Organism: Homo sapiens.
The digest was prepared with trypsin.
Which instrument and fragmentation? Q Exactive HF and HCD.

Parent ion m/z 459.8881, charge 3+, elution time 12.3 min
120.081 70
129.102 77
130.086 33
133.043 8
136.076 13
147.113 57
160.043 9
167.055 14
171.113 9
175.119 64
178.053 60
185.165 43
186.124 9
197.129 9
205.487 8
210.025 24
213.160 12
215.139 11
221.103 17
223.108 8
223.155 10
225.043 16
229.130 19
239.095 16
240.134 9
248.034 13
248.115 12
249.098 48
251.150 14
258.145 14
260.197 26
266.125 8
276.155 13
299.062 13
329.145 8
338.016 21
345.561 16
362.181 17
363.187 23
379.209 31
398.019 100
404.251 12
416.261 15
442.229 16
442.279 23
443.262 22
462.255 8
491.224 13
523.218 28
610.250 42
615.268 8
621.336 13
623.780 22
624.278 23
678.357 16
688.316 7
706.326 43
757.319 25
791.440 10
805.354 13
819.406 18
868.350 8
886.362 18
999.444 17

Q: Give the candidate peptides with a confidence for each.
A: IQHLEFSC[Carbamidomethyl]SEK, probability 0.99

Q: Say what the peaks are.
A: Imm-F (120.08) | y1-H2O+ (129.10) | y1-NH3+ (130.09) | Imm-C(cam) (133.04) | y1+ (147.11) | y2-H2O+ (258.15) | y2+ (276.16) | b3-NH3+ (362.18) | y3+ (363.19) | b3+ (379.21) | y8-H2O++ (491.22) | y4+ (523.22) | y5+ (610.25) | b5+ (621.34) | y10-H2O++ (623.78) | y10-NH3++ (624.28) | y6+ (757.32) | y7-H2O+ (868.35) | y7+ (886.36) | y8+ (999.44)

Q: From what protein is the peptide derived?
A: Voltage-gated hydrogen channel 1 (HVCN1, Q96D96), residues 242 to 252.